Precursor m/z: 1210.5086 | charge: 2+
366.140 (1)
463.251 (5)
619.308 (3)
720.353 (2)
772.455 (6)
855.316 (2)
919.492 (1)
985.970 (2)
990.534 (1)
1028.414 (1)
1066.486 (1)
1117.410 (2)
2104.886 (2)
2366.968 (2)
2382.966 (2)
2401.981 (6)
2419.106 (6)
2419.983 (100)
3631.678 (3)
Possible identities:
  SDISC(+57.02)EYMEAEDAM(+15.99)PVLSTQK | 0.90
PTMs: carbamidomethylation on C5 and oxidation on M14
Chemical formula: C99H158N24O40S3
Precursor error: -8.4 ppm
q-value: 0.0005
Order not shown by the fragments: S1-I3, S4-Y7, M8-D12, P15-L17, S18-K21
Assignments:
- 772.455: y7+
- 463.251: y4+
- 855.316: b7+
- 2104.886: y18+
- 919.492: y8+
- 990.534: y9+

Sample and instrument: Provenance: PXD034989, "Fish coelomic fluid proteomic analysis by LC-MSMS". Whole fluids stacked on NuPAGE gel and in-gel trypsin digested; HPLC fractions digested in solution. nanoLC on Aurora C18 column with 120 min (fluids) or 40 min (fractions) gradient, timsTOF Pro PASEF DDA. The digest was prepared with trypsin. MS used: timsTOF Pro.